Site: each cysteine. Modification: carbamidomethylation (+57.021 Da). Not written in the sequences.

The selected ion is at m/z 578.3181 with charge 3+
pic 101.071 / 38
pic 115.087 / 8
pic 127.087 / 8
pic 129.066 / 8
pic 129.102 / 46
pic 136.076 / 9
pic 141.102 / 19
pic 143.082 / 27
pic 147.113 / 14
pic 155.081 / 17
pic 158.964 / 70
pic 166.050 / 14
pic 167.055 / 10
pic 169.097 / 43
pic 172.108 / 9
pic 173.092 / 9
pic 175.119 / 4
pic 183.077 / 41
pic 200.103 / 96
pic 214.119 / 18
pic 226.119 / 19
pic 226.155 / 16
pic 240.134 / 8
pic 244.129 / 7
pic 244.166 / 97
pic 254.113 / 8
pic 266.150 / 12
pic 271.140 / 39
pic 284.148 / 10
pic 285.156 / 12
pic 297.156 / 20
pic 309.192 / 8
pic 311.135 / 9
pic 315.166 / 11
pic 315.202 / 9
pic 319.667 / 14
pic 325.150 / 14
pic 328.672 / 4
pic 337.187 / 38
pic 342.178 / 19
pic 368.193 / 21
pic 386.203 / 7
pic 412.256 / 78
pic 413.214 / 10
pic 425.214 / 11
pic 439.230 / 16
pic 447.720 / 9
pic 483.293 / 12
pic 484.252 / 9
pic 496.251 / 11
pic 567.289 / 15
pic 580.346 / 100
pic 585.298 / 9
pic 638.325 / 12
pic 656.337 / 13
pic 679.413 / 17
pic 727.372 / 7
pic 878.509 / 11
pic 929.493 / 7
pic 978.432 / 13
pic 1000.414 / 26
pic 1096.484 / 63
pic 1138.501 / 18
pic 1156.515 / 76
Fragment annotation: y1 +K (147.11), y2 +P (244.17), y3 +A (315.20), y4 +P (412.26), y5 +A (483.29), y6 +P (580.35), y7 +V (679.41), y9 +AQ (878.51), b2 +AQ (200.10), b3 +A (271.14), b4 +A (342.18), b5 +A (413.21), b6 +A (484.25), b7 +T (585.30), b8 +A (656.34), b9 +A (727.37), y1-H2O (129.10), y2-H2O (226.16), b2-NH3 (183.08), b3-NH3 (254.11), b4-NH3 (325.15), b7-H2O (567.29), b8-H2O (638.33), a2 (172.11), int. AA-CO (115.09), int. PA-CO (141.10), int. AA (143.08), int. AT-H2O (155.08), int. PA (169.10), int. AT (173.09), int. AAA (214.12), int. AAT-H2O (226.12), int. APA (240.13), int. AAT (244.13), int. PAP (266.15), int. AAAA (285.16), int. AAAT (315.17), int. PAPA (337.19), immonium Q (101.07)
Candidate peptides: {"AQAAAATAAQAQVPAPAPK": "99%"}
Mods: none
Formula: C75H125N23O24
Calculated mass: 1731.9268 Da
Matched intensity: 68%
Cleavages seen: 16 of 18
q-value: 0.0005
Protein match: Ribosomal protein L29 (RPL29, A0A9L0SIR1)
Taxon: Equus caballus
Precursor neutral mass: 1731.932 Da
Stretches of unproven order: A1-Q2, A11-Q12

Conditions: Sample origin: Equus caballus. Experimental condition: material: superficial digital flexor tendon interfascicular matrix; time: foetus (6-9 months gestation). Proteins were subjected to digestion with trypsin. The mass spectrometer was Q Exactive.